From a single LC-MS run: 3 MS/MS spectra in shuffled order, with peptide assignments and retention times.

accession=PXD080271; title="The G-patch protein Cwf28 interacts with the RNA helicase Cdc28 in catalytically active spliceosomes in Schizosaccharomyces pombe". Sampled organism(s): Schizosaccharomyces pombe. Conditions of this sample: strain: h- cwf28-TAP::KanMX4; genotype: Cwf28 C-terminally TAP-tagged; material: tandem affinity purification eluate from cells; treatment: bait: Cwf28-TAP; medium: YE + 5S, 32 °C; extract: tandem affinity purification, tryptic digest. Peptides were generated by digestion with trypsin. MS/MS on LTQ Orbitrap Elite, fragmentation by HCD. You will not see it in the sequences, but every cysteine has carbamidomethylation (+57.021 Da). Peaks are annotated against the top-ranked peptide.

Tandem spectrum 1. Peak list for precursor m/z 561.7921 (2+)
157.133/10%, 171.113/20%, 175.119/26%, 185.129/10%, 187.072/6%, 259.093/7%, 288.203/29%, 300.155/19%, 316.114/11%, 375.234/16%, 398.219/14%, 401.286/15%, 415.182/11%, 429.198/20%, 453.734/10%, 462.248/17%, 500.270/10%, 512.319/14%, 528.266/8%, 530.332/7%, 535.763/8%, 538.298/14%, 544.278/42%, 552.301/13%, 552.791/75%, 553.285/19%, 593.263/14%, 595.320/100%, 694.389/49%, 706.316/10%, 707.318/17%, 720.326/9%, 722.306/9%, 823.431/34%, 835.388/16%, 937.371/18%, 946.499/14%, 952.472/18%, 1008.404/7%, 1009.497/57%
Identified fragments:
175.119 → y1
288.203 → y2
375.234 → y3
538.298 → y4
595.320 → y5
694.389 → y6
823.431 → y7
952.472 → y8
1009.497 → y9
171.113 → b2
300.155 → b3
429.198 → b4
528.266 → b5
835.388 → b8
500.270 → a5
552.791 → precursor-H2O++
553.285 → precursor-NH3++
187.072 → int(GQ[Deamidated])
259.093 → int(Q[Deamidated]E)
316.114 → int(GQ[Deamidated]E)
415.182 → int(GQ[Deamidated]EV)
Peptide matches:
* LGQ[Deamidated]EVGYSIR [99%]
Eluted at 46.9 min

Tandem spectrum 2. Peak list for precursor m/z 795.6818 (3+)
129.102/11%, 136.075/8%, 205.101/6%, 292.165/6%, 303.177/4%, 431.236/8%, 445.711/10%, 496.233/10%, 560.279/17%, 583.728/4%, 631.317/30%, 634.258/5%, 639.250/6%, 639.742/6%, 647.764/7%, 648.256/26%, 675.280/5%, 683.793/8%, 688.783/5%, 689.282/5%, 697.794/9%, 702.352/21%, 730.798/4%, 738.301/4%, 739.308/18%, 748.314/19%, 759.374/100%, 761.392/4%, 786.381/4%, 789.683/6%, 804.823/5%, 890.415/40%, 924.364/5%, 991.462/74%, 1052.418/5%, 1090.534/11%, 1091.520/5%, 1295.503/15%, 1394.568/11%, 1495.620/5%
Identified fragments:
303.177 → y2
431.236 → y3
560.279 → y4
631.317 → y5
702.352 → y6
759.374 → y7
890.415 → y8
445.711 → y8++
991.462 → y9
496.233 → y9++
1090.534 → y10
292.165 → b2
738.301 → b6
924.364 → b8
1052.418 → b9
583.728 → b10++
1295.503 → b11
648.256 → b11++
1394.568 → b12
697.794 → b12++
1495.620 → b13
748.314 → b13++
639.250 → b11-H2O++
639.742 → b11-NH3++
688.783 → b12-H2O++
689.282 → b12-NH3++
739.308 → b13-H2O++
804.823 → b14-H2O++
789.683 → precursor-H2O+++
136.075 → immonium Y
Peptide matches:
* YKDSN[Deamidated]EGEQNEVTMGAAEQQR [90%]
Eluted at 38.8 min

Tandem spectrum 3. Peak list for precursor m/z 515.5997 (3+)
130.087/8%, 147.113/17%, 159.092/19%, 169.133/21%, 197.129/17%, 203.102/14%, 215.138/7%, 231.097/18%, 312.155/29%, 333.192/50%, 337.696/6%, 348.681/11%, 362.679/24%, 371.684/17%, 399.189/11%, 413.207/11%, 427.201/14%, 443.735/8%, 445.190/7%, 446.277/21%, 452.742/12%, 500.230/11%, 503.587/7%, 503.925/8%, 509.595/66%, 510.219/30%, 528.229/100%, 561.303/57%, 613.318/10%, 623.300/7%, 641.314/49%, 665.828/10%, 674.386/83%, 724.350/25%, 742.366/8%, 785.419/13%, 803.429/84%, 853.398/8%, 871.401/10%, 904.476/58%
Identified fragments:
147.113 → y1
333.192 → y2
446.277 → y3
561.303 → y4
674.386 → y5
337.696 → y5++
803.429 → y6
904.476 → y7
452.742 → y7++
197.129 → b2
312.155 → b3
399.189 → b4
528.229 → b5
641.314 → b6
742.366 → b7
871.401 → b8
130.087 → y1-NH3
785.419 → y6-H2O
443.735 → y7-H2O++
665.828 → y11-H2O++
510.219 → b5-H2O
623.300 → b6-H2O
724.350 → b7-H2O
853.398 → b8-H2O
169.133 → a2
613.318 → a6
509.595 → precursor-H2O+++
203.102 → int(TE-CO)
215.138 → int(LT)
231.097 → int(TE)
445.190 → int(DSEL)
159.092 → immonium W
Peptide matches:
* PVDSELTELDIWK [99%]
Eluted at 66.0 min